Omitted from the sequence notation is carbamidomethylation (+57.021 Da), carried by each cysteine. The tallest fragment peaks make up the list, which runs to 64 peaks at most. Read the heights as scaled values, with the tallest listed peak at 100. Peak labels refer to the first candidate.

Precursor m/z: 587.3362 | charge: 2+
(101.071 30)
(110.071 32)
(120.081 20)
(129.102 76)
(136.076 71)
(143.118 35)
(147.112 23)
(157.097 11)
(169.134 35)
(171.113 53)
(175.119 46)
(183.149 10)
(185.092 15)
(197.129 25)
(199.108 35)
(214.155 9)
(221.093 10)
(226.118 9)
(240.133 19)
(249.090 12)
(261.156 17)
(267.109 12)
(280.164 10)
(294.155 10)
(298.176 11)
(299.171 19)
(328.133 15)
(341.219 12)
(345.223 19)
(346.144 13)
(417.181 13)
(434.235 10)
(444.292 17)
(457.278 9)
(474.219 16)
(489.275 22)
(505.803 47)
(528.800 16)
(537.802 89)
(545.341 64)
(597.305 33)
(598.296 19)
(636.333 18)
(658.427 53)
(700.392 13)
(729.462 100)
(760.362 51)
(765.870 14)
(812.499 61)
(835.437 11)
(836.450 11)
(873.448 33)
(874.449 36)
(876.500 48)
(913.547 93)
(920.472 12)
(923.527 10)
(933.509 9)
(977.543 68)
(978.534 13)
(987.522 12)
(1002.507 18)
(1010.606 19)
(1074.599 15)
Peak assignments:
- y1, 175.119
- y3, 345.223
- y4, 444.292
- y5, 545.341
- y6, 658.427
- y7, 729.462
- y8, 876.500
- y9, 977.543
- y9²⁺, 489.275
- y10, 1074.599
- y10²⁺, 537.802
- b2, 197.129
- b3, 298.176
- y8-CH4SO, 812.499
- y9-CH4SO, 913.547
- y9-CH4SO²⁺, 457.278
- y10-CH4SO, 1010.606
- y10-CH4SO²⁺, 505.803
- y10-H2O²⁺, 528.800
- b3-H2O, 280.164
- a2, 169.134
- PTM[+15.9949]-H2O internal, 328.133
- PTM[+15.9949] internal, 346.144
- PTM[+15.9949]A internal, 417.181
Assignment: VPTM[+15.9949]ALTVGLR [toss-up, 50%] / VPTM[+15.9949]ALTVGIR [toss-up, 50%]
Leucine and isoleucine cannot be told apart here.
Precursor neutral mass: 1172.658 Da

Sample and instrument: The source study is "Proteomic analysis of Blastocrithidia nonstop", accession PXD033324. Proteomic analysis of the trypanosomatid Blastocrithidia nonstop (strain p57), which uses an unusual genetic code, was carried out to confirm that in-frame stop codons are translated. there are no comparison groups. Conditions of this sample: organism: Blastocrithidia nonstop; strain: p57; material: cells; extract: tryptic peptides (FASP). The sample was digested using trypsin. Acquisition: HCD on LTQ Orbitrap Elite.